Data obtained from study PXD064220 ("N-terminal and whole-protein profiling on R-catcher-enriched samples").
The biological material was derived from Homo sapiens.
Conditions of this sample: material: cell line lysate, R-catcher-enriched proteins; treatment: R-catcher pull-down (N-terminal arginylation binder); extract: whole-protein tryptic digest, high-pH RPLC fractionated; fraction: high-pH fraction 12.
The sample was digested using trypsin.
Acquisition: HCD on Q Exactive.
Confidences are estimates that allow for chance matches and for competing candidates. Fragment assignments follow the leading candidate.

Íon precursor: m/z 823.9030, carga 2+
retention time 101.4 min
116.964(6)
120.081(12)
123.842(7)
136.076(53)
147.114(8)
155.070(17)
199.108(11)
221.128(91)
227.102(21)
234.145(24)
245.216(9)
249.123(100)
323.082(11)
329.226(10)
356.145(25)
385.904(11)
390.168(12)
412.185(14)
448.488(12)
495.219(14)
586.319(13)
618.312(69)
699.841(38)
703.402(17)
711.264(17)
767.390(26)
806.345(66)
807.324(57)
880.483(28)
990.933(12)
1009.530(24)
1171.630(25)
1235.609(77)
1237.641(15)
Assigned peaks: 147.114 y(1)+, 234.145 y(2)+, 767.390 y(7)+, 880.483 y(8)+, 1009.530 y(9)+, 1235.609 y(11)+, 618.312 y(11)++, 699.841 y(12)++, 249.123 b(2)+, 412.185 b(3)+, 703.402 y(7)-CH4SO+, 221.128 a(2)+, 199.108 PE-CO internal, 227.102 PE internal, 356.145 PEE internal, 390.168 YPE internal, 120.081 immonium F, 136.076 immonium Y
Peptide call: TFYPEEISSM[+15.9949]VLSK, 99%
Calculated monoisotopic mass: 1645.7909 Da
Precursor mass error: +0.3 ppm
Matched intensity: 68%
Cleavages seen: 7 of 13
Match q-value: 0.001